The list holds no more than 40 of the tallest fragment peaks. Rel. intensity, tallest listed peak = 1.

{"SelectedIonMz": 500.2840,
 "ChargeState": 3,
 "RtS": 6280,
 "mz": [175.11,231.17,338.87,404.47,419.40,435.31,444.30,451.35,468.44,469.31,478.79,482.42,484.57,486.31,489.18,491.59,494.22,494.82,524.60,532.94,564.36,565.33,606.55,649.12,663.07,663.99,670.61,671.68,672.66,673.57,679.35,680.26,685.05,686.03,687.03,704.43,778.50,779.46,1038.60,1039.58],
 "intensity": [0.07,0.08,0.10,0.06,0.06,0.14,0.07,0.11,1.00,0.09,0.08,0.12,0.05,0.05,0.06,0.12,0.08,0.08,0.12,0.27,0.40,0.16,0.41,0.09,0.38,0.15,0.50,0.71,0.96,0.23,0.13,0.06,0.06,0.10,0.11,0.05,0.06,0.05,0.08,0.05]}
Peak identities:
y1+ 175.11
b1++ 231.17
y3+ 435.31
b5++ 468.44
b6++ 532.94
y4+ 564.36
y4+ 13C 565.33
b7++ 606.55
b8++ 663.07
y5+ 679.35
y5+ 13C 680.26
b3-NH3+ 704.43
y6+ 778.50
y8+ 1038.60
y8+ 13C 1039.58
Candidate: [TMTpro]-RPYVDEFLR
Confidence in the match: 99%
PTMs: a TMTpro tag on the N-terminus; Formula: C63[13C]7H108N16[15N]2O18; Backbone bonds with an ion: 7 of 8; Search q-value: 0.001; Neutral mass: 1497.830 Da; Order not shown by the fragments: P2-Y3

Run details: The sample under study is from Homo sapiens. The sample: strain: HEK293A; material: cells; extract: streptavidin pulldown of biotinylated proteins; multiplexed conditions: Galphaq(Q209L)-TurboID, Galphaq(wild type)-TurboID, TurboID-CaaX control. Protein digestion was performed with trypsin. Spectra from Orbitrap Fusion, fragmentation method CID. MS2 resolution: low (0.5 m/z tolerance).